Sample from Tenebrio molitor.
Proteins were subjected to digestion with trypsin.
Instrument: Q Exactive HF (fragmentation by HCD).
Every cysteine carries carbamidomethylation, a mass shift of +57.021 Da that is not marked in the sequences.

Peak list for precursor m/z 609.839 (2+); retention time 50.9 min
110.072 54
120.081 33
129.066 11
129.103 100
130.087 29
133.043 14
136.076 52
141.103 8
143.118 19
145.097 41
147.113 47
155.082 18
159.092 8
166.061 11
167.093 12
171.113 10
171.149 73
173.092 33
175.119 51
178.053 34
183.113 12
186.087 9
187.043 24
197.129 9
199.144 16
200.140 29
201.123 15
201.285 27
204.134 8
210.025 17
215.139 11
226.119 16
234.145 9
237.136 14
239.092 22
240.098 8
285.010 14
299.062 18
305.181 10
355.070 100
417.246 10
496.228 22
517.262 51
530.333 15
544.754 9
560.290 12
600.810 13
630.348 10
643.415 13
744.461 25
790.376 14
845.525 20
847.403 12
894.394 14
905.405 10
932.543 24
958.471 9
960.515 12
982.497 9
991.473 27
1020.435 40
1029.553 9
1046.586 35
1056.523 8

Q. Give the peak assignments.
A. 175.119 (y1), 145.097 (a2), 1046.586 (y9), 173.092 (b2), 744.461 (y6), 932.543 (y8), 155.082 (b2-H2O), 530.333 (y4), 643.415 (y5), 417.246 (y3), 1029.553 (y9-NH3)

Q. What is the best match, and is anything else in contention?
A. TANSTTLIIER
Match confidence: 99%
Likely also present: VVDDCLPDSAK (2+), giving 147.113 (y1), 199.144 (b2), 305.181 (y3), 517.262 (y5), 630.348 (y6), 790.376 (y7), 905.405 (y8), 1020.435 (y9)